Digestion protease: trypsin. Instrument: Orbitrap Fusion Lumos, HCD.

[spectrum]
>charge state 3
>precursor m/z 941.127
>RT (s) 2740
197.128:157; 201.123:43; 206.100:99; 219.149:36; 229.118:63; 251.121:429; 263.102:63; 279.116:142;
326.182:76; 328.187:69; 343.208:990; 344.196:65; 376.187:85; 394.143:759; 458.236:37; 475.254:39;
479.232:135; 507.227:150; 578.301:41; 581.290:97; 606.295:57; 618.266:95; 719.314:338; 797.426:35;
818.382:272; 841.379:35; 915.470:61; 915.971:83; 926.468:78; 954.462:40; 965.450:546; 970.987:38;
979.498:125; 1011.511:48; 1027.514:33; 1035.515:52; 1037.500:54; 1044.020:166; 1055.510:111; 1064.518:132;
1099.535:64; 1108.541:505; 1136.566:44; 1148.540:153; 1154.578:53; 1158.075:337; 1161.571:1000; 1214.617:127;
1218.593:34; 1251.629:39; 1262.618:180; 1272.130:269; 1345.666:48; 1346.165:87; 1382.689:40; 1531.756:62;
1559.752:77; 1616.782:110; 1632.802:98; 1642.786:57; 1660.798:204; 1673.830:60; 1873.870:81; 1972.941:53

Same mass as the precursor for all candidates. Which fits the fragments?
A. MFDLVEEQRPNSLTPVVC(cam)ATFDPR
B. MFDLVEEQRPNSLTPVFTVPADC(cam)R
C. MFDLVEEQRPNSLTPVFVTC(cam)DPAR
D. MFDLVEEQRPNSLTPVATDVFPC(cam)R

C, peptide MFDLVEEQRPNSLTPVFVTC(cam)DPAR.

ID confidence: 0.99
Ion assignments:
y3: 343.208
y4: 458.236
y5: 618.266
y6: 719.314
y7: 818.382
y8: 965.450
y9: 1064.518
y10: 1161.571
y10++: 581.290
y11: 1262.618
y15: 1673.830
y16++: 915.470
y17++: 979.498
y18++: 1044.020
y19++: 1108.541
y20++: 1158.075
y21++: 1214.617
y22++: 1272.130
y23++: 1345.666
b2: 279.116
b3: 394.143
b4: 507.227
b5: 606.295
b9: 1148.540
b13: 1559.752
b14: 1660.798
y3-NH3: 326.182
y17-NH3++: 970.987
y18-NH3++: 1035.515
y19-H2O++: 1099.535
b14-H2O: 1642.786
a2: 251.121
a4: 479.232
a5: 578.301
a13: 1531.756
a14: 1632.802
internal PV: 197.128
internal SL: 201.123
internal DL: 229.118
internal FD: 263.102
internal DLV: 328.187
internal PVF: 344.196
internal FDL: 376.187
internal FDLV: 475.254
y16++ M+1: 915.971
y23++ M+1: 1346.165